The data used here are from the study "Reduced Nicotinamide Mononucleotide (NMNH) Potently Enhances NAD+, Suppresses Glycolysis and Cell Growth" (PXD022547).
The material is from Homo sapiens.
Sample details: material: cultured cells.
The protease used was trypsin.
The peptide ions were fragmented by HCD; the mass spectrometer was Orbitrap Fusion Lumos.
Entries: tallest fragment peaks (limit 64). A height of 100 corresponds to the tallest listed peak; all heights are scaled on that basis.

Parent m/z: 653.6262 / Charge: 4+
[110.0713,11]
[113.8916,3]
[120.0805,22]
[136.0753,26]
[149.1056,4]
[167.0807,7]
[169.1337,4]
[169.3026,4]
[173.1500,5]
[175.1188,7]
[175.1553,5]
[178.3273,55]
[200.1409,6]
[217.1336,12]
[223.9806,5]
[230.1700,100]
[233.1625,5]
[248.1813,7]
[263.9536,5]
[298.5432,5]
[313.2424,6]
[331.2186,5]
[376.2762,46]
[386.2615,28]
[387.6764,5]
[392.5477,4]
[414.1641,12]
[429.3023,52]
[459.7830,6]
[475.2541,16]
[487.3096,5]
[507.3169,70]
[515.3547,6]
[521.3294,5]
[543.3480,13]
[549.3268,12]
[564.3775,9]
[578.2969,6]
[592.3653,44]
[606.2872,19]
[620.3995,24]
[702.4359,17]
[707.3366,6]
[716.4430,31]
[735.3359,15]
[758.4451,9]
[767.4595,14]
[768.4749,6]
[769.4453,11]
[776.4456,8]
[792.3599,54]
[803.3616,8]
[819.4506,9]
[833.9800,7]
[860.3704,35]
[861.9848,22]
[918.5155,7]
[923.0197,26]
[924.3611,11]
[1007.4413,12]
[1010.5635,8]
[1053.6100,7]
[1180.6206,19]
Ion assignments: 376.2762 (y1) | 507.3169 (y2) | 620.3995 (y3) | 767.4595 (y4) | 1180.6206 (y9) | 769.4453 (y10 2+) | 861.9848 (y12 2+) | 918.5155 (y13 2+) | 1010.5635 (y15 2+) | 429.3023 (b2) | 592.3653 (b3) | 776.4456 (b5) | 716.4430 (b9 2+) | 923.0197 (b14 2+) | 758.4451 (b5-H2O) | 564.3775 (a3) | 414.1641 (int(PGGSD)) | 521.3294 (int(K[+229.1629]Y)) | 543.3480 (int(GQK[+229.1629])) | 120.0805 (immonium F) | 136.0753 (immonium Y) | 230.1700 (cleaved tag)
Best hit: AK[+229.1629]YPSLGQK[+229.1629]PGGSDFLMK[+229.1629] (confidence 99%)
Modifications: a TMT 6/10/11-plex tag on K2, a TMT 6/10/11-plex tag on K9 and a TMT 6/10/11-plex tag on K18
Molecular formula: C111[13C]12H198N25[15N]3O31S
Calculated monoisotopic mass: 2610.4812 Da
Backbone bonds with an ion: 10 of 17
Observed mass: 2610.476 Da